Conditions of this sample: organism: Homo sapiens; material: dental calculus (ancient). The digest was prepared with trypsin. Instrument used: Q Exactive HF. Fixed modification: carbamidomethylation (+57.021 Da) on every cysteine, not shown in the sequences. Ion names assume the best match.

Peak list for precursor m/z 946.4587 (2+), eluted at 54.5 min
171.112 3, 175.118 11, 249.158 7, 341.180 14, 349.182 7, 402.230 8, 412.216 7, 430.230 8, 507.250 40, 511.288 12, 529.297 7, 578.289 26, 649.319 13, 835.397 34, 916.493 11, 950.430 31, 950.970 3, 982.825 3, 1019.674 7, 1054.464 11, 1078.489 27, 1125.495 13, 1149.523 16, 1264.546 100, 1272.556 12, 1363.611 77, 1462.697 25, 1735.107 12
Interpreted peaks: 175.118 y1, 349.182 y3, 507.250 y5, 578.289 y6, 649.319 y7, 835.397 y8, 950.430 y9, 1078.489 y10, 1149.523 y11, 1264.546 y12, 1363.611 y13, 1462.697 y14, 171.112 b2, 430.230 b5, 529.297 b6, 341.180 b4-H2O, 412.216 b5-H2O, 511.288 b6-H2O, 402.230 a5
Top candidate: GLSTAVVDAQDWAAGTSSR (99%)
Calculated monoisotopic mass: 1890.9072 Da
Error: -2.3 ppm
Matched intensity: 86%
Backbone bonds with an ion: 13 of 18
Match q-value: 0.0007
Measured neutral mass: 1890.903 Da
Stretches of unproven order: G1-L2, S3-A5, G15-T16